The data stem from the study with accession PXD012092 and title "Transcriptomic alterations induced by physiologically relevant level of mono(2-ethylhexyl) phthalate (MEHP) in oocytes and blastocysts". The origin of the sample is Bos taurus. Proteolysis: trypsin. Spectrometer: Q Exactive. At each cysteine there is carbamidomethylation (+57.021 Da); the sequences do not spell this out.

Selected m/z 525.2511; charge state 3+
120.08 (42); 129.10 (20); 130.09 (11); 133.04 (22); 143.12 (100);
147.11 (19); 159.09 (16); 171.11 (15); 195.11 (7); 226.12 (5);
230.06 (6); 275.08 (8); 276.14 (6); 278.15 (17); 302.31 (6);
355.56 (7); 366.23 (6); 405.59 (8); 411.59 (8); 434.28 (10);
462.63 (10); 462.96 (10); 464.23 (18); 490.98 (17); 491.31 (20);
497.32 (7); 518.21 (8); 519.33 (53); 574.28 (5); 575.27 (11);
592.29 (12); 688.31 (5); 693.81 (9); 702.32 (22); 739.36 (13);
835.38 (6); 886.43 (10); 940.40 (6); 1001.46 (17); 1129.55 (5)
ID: GLCNKDFFQWMK
Confidence: 99%
Also possible: n/a
Theoretical neutral mass: 1572.7217 Da
Precursor error: +6.2 ppm
Intensity explained: 69%
Bond coverage: 9 of 11
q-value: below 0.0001
Protein match: Glyoxylate reductase/hydroxypyruvate reductase (GRHPR, F1MB84)
Protein positions: 224-235
Protein's organism: Bos taurus
Fragment matches:
120.08	imm F
129.10	y1-H2O
130.09	y1-NH3
133.04	imm C(cam)
143.12	a2
147.11	y1
159.09	imm W
171.11	b2
275.08	int(CN)
276.14	int(FQ)
278.15	y2
464.23	y3
518.21	int(CNKD)
574.28	y4-H2O
575.27	y4-NH3
592.29	y4
688.31	b6
693.81	y10-NH3 2+
702.32	y10 2+
739.36	y5
835.38	b7
886.43	y6
1001.46	y7
1129.55	y8